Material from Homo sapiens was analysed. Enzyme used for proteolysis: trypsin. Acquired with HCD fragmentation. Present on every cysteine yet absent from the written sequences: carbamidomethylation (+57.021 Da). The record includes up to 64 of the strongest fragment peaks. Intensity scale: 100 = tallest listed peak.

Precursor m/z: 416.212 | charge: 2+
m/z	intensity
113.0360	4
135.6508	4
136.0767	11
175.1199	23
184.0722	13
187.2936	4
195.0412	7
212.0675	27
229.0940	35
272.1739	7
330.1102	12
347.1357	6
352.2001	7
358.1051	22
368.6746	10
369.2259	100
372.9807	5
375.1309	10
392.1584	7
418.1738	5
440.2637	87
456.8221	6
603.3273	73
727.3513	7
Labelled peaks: y1 175.1199 | y2 272.1739 | y3 369.2259 | y4 440.2637 | y5 603.3273 | b2 229.0940 | b3 392.1584 | y3-NH3 352.2001 | b2-NH3 212.0675 | b3-NH3 375.1309 | immonium Y 136.0767
Candidate sequences:
* NNYAPPR - 0.99
Calculated monoisotopic mass: 830.4035 Da
Intensity explained: 79%
Species: Homo sapiens
Stretches of unproven order: none